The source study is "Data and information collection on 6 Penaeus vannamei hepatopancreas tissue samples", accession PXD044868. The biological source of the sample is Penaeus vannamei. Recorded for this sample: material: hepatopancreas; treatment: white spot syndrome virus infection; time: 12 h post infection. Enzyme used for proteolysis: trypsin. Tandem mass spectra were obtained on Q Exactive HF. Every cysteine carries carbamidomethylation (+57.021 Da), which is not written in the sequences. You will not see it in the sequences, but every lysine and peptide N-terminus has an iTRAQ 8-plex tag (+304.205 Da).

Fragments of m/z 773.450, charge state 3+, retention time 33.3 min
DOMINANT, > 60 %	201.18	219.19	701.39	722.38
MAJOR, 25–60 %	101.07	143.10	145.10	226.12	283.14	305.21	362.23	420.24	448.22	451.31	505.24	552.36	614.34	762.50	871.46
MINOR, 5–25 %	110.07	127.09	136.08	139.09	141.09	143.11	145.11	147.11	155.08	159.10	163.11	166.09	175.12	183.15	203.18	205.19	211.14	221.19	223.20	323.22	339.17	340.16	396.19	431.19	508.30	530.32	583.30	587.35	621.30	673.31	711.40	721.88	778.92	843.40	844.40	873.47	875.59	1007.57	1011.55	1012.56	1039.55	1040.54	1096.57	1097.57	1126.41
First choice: DYKPDTDIPITK (99%)
Modifications: only the fixed ones | Cleavages seen: 8 of 11 | Stretches of unproven order: P4-D5, T6-D7, P9-I10
Fragment matches: 136.08 is immonium Y, 420.24 is b1, 451.31 is y1, 508.30 is b3++, 552.36 is y2, 583.30 is b2, 614.34 is b5++, 722.38 is b7++, 762.50 is y4, 778.92 is b8++, 875.59 is y5